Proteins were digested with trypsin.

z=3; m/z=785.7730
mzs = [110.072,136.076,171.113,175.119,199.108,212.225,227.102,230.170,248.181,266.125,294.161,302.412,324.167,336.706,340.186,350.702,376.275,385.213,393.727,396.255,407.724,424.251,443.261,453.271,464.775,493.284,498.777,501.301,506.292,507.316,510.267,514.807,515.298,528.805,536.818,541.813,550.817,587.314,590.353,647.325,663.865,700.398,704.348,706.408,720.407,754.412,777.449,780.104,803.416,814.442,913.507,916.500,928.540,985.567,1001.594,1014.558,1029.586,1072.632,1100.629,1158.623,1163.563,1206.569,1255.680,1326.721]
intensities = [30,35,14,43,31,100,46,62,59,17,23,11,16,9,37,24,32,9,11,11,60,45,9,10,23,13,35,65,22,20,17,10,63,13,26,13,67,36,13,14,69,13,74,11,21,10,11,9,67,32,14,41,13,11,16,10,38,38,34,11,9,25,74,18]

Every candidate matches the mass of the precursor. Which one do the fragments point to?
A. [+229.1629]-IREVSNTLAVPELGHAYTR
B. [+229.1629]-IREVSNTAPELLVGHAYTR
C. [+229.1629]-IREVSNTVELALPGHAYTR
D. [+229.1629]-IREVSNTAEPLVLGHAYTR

The answer is B.

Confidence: 99%
Peaks accounted for:
175.119  y1
510.267  y4
647.325  y5
324.167  y5 2+
704.348  y6
803.416  y7
916.500  y8
1158.623  y10
1255.680  y11
928.540  b6
464.775  b6 2+
1029.586  b7
515.298  b7 2+
1100.629  b8
550.817  b8 2+
1326.721  b10
663.865  b10 2+
720.407  b11 2+
506.292  b7-H2O 2+
541.813  b8-H2O 2+
1001.594  a7
1072.632  a8
199.108  internal PE-CO
227.102  internal PE
266.125  internal GHA
340.186  internal PEL
453.271  internal PELL
110.072  imm. H
136.076  imm. Y
230.170  intact tag